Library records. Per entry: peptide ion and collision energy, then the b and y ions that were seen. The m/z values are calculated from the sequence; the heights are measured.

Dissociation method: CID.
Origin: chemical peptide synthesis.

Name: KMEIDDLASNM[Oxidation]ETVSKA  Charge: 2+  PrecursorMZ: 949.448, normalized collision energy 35
305.182 11 y3
389.185 8 b3
404.250 7 y4
448.213 3 y8++
491.729 3 y9++
502.242 7 b9++
502.269 7 b4
505.298 7 y5
527.248 3 y10++
559.263 1 b10++
617.296 23 b5
634.341 6 y6
641.303 1 y12++
697.302 7 b12++
732.323 47 b6
755.359 14 y14++
781.376 14 y7
797.360 21 b14++
819.880 11 y15++
840.876 12 b15++
845.407 36 b7
885.400 64 y16++
895.419 53 y8
904.924 100 b16++
916.444 84 b8
982.451 37 y9
1003.477 13 b9
1053.488 37 y10
1117.519 6 b10
1166.572 41 y11
1264.555 7 b11
1281.599 37 y12
1393.597 15 b12
1396.626 18 y13
1494.645 5 b13
1509.710 11 y14
1593.714 28 b14
1638.753 7 y15
1680.745 10 b15
1769.793 6 y16

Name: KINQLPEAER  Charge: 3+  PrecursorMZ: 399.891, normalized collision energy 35
175.119 1 y1
188.103 1 y3++
242.648 5 b4++
252.624 1 y4++
299.190 45 b5++
301.151 82 y5++
304.162 1 y2
347.716 4 b6++
356.229 1 b3
357.693 3 y6++
375.199 5 y3
412.237 2 b7++
421.722 1 y7++
447.756 1 b8++
478.743 2 y8++
484.288 62 b4
504.241 6 y4
512.277 1 b9++
535.285 1 y9++
597.372 41 b5
601.294 100 y5
714.378 1 y6
823.467 1 b7

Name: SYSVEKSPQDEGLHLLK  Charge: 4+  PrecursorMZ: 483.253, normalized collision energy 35
147.113 1 y1
187.144 1 y3++
208.479 1 y5+++
227.487 1 y6+++
251.103 10 b2
255.674 1 y4++
260.197 1 y2
270.501 1 y7+++
312.216 1 y5++
338.135 1 b3
340.726 1 y6++
347.674 1 b6++
351.529 1 y9+++
373.281 1 y3
383.880 3 y10+++
391.190 1 b7++
405.248 1 y7++
412.891 1 y11+++
437.203 1 b4
439.716 1 b8++
455.589 2 y12+++
462.761 1 y8++
498.603 1 y13+++
503.746 1 b9++
510.340 1 y4
519.911 1 b14+++
531.626 9 y14+++
560.637 100 y15+++
561.259 100 b10++
566.246 1 b5
575.317 1 y10++
595.300 1 b16+++
614.991 1 y16+++
618.833 1 y11++
654.291 1 b12++
680.445 1 y6
682.880 1 y12++
694.341 1 b6
710.833 1 b13++
747.402 3 y13++
779.363 1 b14++
781.373 1 b7
809.488 1 y7
840.452 1 y15++
878.425 1 b8
921.983 1 y16++
924.515 1 y8
1006.484 1 b9
1149.626 1 y10
1236.658 1 y11

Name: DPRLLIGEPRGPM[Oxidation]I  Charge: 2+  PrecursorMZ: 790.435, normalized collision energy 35
279.137 1 y2
369.188 1 b3
376.190 1 y3
383.235 1 b7++
408.208 1 y7++
433.212 1 y4
482.272 1 b4
493.260 1 y9++
496.282 1 b9++
549.802 1 y10++
574.333 1 b10++
589.313 1 y5
595.356 1 b5
602.844 1 b11++
606.344 1 y11++
651.370 1 b12++
684.395 2 y12++
686.365 13 y6
708.440 1 b6
724.888 2 b13++
732.921 100 y13++
765.462 1 b7
815.408 1 y7
872.429 1 y8
894.504 3 b8
985.514 1 y9
991.557 1 b9
1098.598 1 y10
1147.658 1 b10
1204.680 1 b11
1211.682 1 y11
1301.732 1 b12
1367.783 1 y12
1448.768 1 b13

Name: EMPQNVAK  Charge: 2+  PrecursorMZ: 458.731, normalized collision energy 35
147.113 2 y1
216.134 1 y4++
218.150 5 y2
261.090 6 b2
280.164 1 y5++
317.218 3 y3
328.690 100 y6++
358.143 1 b3
394.210 1 y7++
431.261 7 y4
486.202 1 b4
559.320 1 y5
600.245 1 b5
656.373 26 y6
699.313 1 b6
770.350 1 b7
787.413 1 y7

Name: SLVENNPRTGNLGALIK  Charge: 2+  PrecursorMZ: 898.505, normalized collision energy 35
260.197 8 y2
300.192 6 b3
373.281 16 y3
393.248 1 y8++
429.234 8 b4
444.318 8 y4
501.340 20 y5
506.265 3 b9++
543.277 6 b5
570.348 5 y11++
591.797 2 b11++
614.424 12 y6
627.370 17 y12++
648.339 3 b12++
657.320 12 b6
676.849 24 b13++
684.391 93 y13++
712.368 82 b14++
728.466 7 y7
748.913 48 y14++
754.373 7 b7
768.910 61 b15++
785.488 19 y8
798.447 56 y15++
825.452 23 b16++
854.989 8 y16++
886.536 14 y9
910.474 21 b8
1011.522 19 b9
1042.637 8 y10
1068.543 6 b10
1139.690 100 y11
1182.586 26 b11
1253.732 21 y12
1295.670 40 b12
1352.692 19 b13
1367.775 15 y13
1423.729 62 b14
1496.818 20 y14
1536.813 83 b15
1595.886 3 y15
1649.897 42 b16

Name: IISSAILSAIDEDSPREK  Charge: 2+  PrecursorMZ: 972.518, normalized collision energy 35
276.155 1 y2
314.207 4 b3
401.239 5 b4
432.257 4 y3
472.277 17 b5
529.309 26 y4
580.283 1 y10++
585.361 25 b6
616.341 89 y5
623.799 2 y11++
680.341 8 y12++
698.445 13 b7
731.368 18 y6
736.883 6 y13++
772.402 1 y14++
785.477 5 b8
815.918 12 y15++
834.944 1 b16++
856.514 19 b9
859.434 39 y16++
860.411 59 y7
899.465 4 b17++
915.976 5 y17++
975.438 1 y8
1084.625 9 b11
1088.522 51 y9
1159.559 49 y10
1213.667 7 b12
1246.591 100 y11
1328.694 18 b13
1359.675 58 y12
1415.726 3 b14
1472.759 22 y13
1512.779 1 b15
1543.796 2 y14
1630.828 2 y15
1668.880 1 b16
1717.860 5 y16
1797.923 4 b17

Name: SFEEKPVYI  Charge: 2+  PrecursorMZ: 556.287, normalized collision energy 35
235.108 38 b2
295.165 48 y2
310.194 1 y5++
311.148 1 b5++
364.150 12 b3
394.234 1 y3
409.208 1 b7++
439.237 11 y7++
490.740 74 b8++
491.286 74 y4
493.193 24 b4
512.771 5 y8++
619.381 19 y5
621.288 10 b5
718.341 1 b6
748.424 34 y6
817.409 71 b7
877.467 100 y7
980.472 87 b8
1024.535 1 y8

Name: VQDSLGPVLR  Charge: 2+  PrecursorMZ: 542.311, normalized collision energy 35
175.119 6 y1
228.134 30 b2
271.176 2 y5++
288.203 7 y2
327.719 1 y6++
343.161 15 b3
371.235 1 y7++
387.271 2 y3
430.193 8 b4
484.324 31 y4
492.777 13 y9++
541.346 1 y5
543.277 1 b5
600.299 10 b6
654.430 18 y6
697.352 1 b7
741.462 22 y7
796.420 3 b8
856.489 100 y8
909.504 5 b9
984.547 1 y9

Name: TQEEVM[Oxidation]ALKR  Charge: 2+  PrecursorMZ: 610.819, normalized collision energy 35
175.119 4 y1
230.114 33 b2
303.214 15 y2
359.156 17 b3
367.223 1 y6++
416.298 9 y3
431.744 4 y7++
487.335 36 y4
488.199 24 b4
496.266 26 y8++
560.295 16 y9++
587.267 18 b5
634.370 36 y5
733.439 40 y6
734.303 16 b6
805.340 4 b7
862.482 44 y7
918.424 9 b8
991.524 100 y8
1046.519 2 b9
1119.583 1 y9

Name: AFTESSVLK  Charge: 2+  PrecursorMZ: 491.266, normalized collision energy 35
147.113 1 y1
219.113 25 b2
260.197 2 y2
320.160 8 b3
359.265 1 y3
382.213 13 y7++
446.297 5 y4
449.203 3 b4
455.748 5 y8++
533.329 10 y5
536.235 2 b5
623.267 1 b6
662.372 15 y6
722.336 1 b7
763.420 100 y7
835.420 4 b8
910.488 1 y8

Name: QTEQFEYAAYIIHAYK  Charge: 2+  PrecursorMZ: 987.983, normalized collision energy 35
310.176 6 y2
359.156 6 b3
381.213 16 y3
487.215 5 b4
518.272 46 y4
525.293 1 y9++
631.356 48 y5
634.283 4 b5
671.346 2 y11++
744.440 71 y6
763.326 6 b6
797.880 5 b13++
808.909 13 y13++
833.399 10 b14++
873.430 32 y14++
907.504 63 y7
914.931 26 b15++
923.954 13 y15++
926.389 9 b7
997.426 3 b8
1049.578 100 y9
1068.463 7 b9
1212.641 89 y10
1231.527 10 b10
1341.684 61 y11
1344.611 9 b11
1457.695 11 b12
1488.752 37 y12
1594.754 9 b13
1616.811 11 y13
1665.791 6 b14
1745.853 6 y14
1828.854 4 b15
1846.901 1 y15

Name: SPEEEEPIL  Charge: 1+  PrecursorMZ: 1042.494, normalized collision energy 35
314.135 1 b3
342.239 4 y3
443.177 6 b4
471.281 3 y4
572.220 12 b5
600.324 1 y5
701.262 100 b6
729.367 2 y6
798.315 7 b7
858.409 1 y7
911.399 47 b8
955.462 1 y8

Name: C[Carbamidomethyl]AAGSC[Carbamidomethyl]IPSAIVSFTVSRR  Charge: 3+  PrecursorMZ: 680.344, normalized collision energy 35
232.075 6 b2
259.164 1 y4++
303.112 14 b3
309.688 1 y5++
331.220 1 y2
360.134 3 b4
383.222 2 y6++
418.252 1 y3
426.738 2 y7++
447.166 3 b5
476.272 2 y8++
517.320 3 y4
532.814 3 y9++
568.333 2 y10++
607.196 6 b6
618.368 68 y5
660.375 33 y12++
716.917 12 y13++
720.280 2 b7
765.437 1 y6
796.932 32 y14++
817.333 1 b8
840.448 25 y15++
852.469 2 y7
868.959 84 y16++
904.478 100 y17++
932.956 1 b18++
975.402 1 b10
1064.621 1 y9
1088.486 1 b11
1135.658 1 y10
1187.555 1 b12
1274.587 1 b13
1421.655 1 b14
1432.827 1 y13